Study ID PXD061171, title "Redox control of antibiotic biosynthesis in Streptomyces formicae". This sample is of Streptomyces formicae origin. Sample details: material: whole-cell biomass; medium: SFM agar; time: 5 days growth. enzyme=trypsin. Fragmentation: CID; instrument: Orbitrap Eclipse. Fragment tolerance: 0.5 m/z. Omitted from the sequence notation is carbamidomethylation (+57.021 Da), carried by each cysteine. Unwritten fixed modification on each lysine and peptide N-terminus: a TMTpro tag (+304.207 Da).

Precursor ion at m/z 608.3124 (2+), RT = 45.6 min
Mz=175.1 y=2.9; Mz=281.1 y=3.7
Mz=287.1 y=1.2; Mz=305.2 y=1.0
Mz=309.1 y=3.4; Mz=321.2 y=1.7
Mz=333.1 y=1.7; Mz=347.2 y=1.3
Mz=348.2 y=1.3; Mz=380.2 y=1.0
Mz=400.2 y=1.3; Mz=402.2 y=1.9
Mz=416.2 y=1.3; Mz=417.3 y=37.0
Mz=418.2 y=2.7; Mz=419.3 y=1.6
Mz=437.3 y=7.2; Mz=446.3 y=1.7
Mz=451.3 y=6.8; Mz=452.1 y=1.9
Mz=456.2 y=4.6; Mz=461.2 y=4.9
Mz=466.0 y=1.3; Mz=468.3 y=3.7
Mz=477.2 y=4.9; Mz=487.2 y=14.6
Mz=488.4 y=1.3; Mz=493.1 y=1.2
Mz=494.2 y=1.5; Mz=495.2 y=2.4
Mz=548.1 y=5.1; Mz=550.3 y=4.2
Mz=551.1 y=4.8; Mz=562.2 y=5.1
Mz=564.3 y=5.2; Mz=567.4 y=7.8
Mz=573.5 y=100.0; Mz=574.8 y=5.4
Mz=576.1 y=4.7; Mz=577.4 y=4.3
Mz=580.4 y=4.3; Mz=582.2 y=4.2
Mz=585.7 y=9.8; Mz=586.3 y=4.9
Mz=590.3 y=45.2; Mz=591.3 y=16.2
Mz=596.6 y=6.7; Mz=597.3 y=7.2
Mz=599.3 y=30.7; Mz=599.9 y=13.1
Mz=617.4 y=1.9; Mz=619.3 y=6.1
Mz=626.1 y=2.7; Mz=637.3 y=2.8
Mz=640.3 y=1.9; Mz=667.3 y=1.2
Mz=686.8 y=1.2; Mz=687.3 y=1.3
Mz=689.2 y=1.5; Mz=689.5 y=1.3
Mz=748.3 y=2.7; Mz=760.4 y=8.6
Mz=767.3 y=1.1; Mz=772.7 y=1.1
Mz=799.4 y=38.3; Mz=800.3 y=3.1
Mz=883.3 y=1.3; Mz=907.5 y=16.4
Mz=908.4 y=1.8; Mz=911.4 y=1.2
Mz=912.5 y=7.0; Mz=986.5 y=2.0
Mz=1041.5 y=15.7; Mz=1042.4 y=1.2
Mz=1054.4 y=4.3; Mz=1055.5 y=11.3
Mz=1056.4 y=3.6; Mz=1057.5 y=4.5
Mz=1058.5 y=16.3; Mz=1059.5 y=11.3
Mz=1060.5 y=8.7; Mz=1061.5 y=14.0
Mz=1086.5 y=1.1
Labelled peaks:
175.1: y1
417.3: y3
619.3: y5
748.3: y6
468.3: b1
597.3: b2
799.4: b4
912.5: b5
1041.5: b6
599.3: parent-18(2+)
418.2: y3+i
800.3: b4+i
1042.4: b6+i
Putative IDs:
* YESDIER (prob. 99%)
Elemental formula: C46[13C]7H83N11[15N]2O19; Calculated mass: 1214.6104 Da; Precursor error: -0.1 ppm; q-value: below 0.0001; Protein match: Putative secreted protein (KY5_2805, A0A291Q8M6); Neutral mass: 1214.610 Da; Residues the ladder does not order: S3-D4